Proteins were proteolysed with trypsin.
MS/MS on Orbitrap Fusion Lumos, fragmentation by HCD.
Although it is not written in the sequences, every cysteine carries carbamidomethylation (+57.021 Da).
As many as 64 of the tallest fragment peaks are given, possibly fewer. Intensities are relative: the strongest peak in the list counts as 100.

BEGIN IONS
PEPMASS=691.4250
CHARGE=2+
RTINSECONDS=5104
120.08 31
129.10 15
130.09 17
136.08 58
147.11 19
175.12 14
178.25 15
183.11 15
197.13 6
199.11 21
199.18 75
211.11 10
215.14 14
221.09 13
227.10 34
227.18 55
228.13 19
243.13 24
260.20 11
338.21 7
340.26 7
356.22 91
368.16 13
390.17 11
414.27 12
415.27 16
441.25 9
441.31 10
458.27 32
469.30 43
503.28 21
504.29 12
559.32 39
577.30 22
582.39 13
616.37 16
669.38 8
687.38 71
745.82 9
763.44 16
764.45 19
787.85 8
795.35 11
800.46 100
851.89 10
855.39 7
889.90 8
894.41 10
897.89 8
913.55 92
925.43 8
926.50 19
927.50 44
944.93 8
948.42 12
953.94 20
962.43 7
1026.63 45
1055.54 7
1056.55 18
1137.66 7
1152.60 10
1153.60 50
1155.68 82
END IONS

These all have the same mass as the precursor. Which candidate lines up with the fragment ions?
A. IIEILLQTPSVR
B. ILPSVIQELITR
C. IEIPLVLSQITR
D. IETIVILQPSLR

Answer: A
How many b and y ions does each candidate match? 12 for A, 3 for B, 4 for C and 2 for D.

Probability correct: 99%
Ion assignments:
- 800.46: y7
- 913.55: y8
- 356.22: b3
- 1155.68: y10
- 199.18: a2
- 687.38: y6
- 227.18: b2
- 1026.63: y9
- 469.30: b4
- 559.32: y5
- 458.27: y4
- 243.13: internal IE
- 199.11: internal TP
- 175.12: y1
- 215.14: internal IE-CO
- 582.39: b5
- 441.31: a4
- 441.25: y4-NH3
- 340.26: internal ILL
- 1137.66: y10-H2O
- 338.21: b3-H2O
Apparently also in the isolation window: INPEYFLGGEIK, charge 2, m/z 690.36; its peaks: y1 147.11, b2 228.13, y2 260.20, y5 503.28, y6 616.37, y7 763.44, y8 926.50, y9 1055.54, y10 1152.60